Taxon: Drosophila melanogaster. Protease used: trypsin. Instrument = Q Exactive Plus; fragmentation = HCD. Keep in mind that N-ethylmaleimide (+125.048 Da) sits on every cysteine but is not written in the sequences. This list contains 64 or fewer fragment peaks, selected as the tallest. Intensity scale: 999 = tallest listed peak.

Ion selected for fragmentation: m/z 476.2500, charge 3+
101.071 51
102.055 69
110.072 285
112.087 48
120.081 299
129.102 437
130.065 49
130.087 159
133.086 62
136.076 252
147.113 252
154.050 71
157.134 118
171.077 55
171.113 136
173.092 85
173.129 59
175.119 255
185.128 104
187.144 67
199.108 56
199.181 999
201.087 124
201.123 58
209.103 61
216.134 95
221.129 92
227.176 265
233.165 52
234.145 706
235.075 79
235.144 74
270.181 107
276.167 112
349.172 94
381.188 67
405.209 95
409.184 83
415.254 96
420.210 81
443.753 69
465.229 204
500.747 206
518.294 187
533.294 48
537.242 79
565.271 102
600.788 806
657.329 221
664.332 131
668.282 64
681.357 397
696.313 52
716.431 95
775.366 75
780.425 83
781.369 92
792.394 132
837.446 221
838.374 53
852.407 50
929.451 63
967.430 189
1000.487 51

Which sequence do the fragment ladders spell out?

From precursor m/z 476.2500 and charge 3+, the neutral mass comes to 1425.728 Da.

Stepping through the y ions from the C-terminus, beginning from water plus a proton (19.018):
y1 147.113: +128.095 = K
y2 234.145: +87.032 = S
y3 349.172: +115.027 = D
y4 420.210: +71.038 = A
y5 533.294: +113.084 = L/I
y6 664.332: +131.038 = M
y7 792.394: +128.062 = Q
y8 929.451: +137.057 = H
y9 1000.487: +71.036 = A
The whole peptide (MH+) lies 426.25 above the last y ion, matching an unassigned stretch

Putting the steps together: <gap 426.25>AHQMLADSK. This is not a full sequence. Each L may be isoleucine.

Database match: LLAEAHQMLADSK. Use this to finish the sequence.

- LLAE: calculated 426.248, observed 426.25
Calculated mass 1425.729 Da; observed 1425.728 Da.

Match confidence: high
Explained peaks: 101.071 -> imm Q | 102.055 -> imm E | 110.072 -> imm H | 129.102 -> y1-H2O+ | 130.087 -> y1-NH3+ | 147.113 -> y1+ | 157.134 -> int LA-CO | 173.092 -> int AE-CO | 185.128 -> int LA | 199.181 -> a2+ | 201.087 -> int AE | 209.103 -> int AH | 216.134 -> y2-H2O+ | 227.176 -> b2+ | 234.145 -> y2+ | 349.172 -> y3+ | 409.184 -> int AEAH | 420.210 -> y4+ | 465.229 -> y8++ | 500.747 -> y9++ | 533.294 -> y5+ | 565.271 -> y10++ | 600.788 -> y11++ | 657.329 -> y12++ | 664.332 -> y6+ | 775.366 -> y7-NH3+ | 792.394 -> y7+ | 929.451 -> y8+ | 1000.487 -> y9+
Likely interfering peptide: LGVYIETR (2+), giving 171.113 -> b2+ | 175.119 -> y1+ | 270.181 -> b3+ | 276.167 -> y2+ | 405.209 -> y3+ | 518.294 -> y4+ | 681.357 -> y5+ | 780.425 -> y6+ | 837.446 -> y7+